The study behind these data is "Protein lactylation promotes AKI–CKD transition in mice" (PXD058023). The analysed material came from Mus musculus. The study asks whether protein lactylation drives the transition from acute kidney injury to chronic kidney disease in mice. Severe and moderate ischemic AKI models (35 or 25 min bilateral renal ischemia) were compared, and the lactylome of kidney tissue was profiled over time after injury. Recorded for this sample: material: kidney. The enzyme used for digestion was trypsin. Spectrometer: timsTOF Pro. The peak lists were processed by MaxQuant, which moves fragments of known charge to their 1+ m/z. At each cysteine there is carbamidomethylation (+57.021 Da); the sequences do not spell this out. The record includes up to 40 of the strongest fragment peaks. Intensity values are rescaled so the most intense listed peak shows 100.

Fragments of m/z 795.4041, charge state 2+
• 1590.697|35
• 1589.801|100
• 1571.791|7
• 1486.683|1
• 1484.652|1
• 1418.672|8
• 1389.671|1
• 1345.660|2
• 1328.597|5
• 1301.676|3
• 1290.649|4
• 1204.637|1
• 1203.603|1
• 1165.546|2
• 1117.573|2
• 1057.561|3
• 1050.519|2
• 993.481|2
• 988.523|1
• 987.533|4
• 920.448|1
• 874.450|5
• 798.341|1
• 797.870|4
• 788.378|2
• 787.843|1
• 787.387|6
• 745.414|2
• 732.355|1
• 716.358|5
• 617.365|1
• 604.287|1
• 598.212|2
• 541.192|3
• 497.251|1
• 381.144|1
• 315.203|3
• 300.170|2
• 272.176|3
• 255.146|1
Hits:
#1 WLSSEIEETK[+72.0211]PAK | 30%
#2 WLSSEIEETKPAK[+72.0211] | 10%
Observed mass: 1588.794 Da
Interpreted peaks for the first candidate: 272.176 = a2, 300.170 = b2, 315.203 = y3, 716.358 = b6, 745.414 = y6, 874.450 = y7, 987.533 = y8, 1203.603 = y10, 1290.649 = y11, 1589.801 = prec